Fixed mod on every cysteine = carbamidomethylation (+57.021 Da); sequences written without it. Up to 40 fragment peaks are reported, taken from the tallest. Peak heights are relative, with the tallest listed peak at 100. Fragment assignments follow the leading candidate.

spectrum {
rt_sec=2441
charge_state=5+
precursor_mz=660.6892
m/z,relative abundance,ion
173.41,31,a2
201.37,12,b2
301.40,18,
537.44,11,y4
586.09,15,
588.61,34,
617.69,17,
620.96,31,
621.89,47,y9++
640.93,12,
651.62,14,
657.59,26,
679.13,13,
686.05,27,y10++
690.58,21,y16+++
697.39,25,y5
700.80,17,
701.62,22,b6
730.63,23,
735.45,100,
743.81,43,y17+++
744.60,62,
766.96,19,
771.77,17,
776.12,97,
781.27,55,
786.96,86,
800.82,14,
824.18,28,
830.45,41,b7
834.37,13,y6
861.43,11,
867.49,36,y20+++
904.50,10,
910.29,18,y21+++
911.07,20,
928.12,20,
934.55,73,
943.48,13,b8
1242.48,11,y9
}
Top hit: TVYHAEEIQCNGRSFHKTCFHCMACR (strong)
PTMs: only the fixed ones
Elemental formula: C137H207N45O41S5
Calculated monoisotopic mass: 3298.4100 Da
Error: -0.1 ppm
Intensity explained: 31%
Bonds covered: 12 of 25
Protein's organism: Pogona vitticeps

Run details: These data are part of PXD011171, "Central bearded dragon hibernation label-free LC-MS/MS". The sample was sourced from Pogona vitticeps. Proteins were digested with trypsin. The instrument was Orbitrap Fusion Lumos. The fragment scans are low resolution (about ±0.5 m/z).